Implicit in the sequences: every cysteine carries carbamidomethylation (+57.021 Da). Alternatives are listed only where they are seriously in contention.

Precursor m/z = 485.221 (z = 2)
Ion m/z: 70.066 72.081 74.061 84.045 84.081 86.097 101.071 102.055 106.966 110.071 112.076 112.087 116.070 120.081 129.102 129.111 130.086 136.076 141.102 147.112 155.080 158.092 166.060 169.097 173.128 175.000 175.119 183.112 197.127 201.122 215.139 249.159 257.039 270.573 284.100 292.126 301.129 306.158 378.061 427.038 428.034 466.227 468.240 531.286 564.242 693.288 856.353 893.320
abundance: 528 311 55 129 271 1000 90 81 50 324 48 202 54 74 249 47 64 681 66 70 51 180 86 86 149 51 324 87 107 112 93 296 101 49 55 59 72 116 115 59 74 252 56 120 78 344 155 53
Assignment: LYEEEMR
How sure: confident
Chemical formula: C41H64N10O15S; Monoisotopic mass: 968.4273 Da; Explained intensity: 46%; Measured neutral mass: 968.427 Da
Annotation: y1 at 175.119, y2 at 306.158, y4 at 564.242, y5 at 693.288, y6 at 856.353, y1-NH3 at 158.092, a2 at 249.159, E-H2O immonium at 84.045, L/I immonium at 86.097, E immonium at 102.055, R-NH3 immonium at 112.087, Y immonium at 136.076

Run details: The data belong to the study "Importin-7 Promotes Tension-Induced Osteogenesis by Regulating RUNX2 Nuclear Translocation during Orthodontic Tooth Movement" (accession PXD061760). Sample species: Rattus norvegicus. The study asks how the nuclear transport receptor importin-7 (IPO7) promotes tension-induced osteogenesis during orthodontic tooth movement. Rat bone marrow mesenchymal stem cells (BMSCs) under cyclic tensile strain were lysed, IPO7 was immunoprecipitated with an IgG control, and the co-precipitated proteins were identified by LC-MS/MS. BMSCs after 24 h cyclic tensile strain lysed in IP buffer; immunoprecipitation with anti-IPO7 or IgG on Protein A/G magnetic beads; LC-MS/MS on Q Exactive with HCD fragmentation. The sample: material: bone marrow mesenchymal stem cells (lysate); pull-down: anti-IPO7 antibody; extract: immunoprecipitate. Protein digestion was performed with trypsin. The measurements were made on Q Exactive. Fragments with a clear isotope pattern were recalculated as singly charged ions.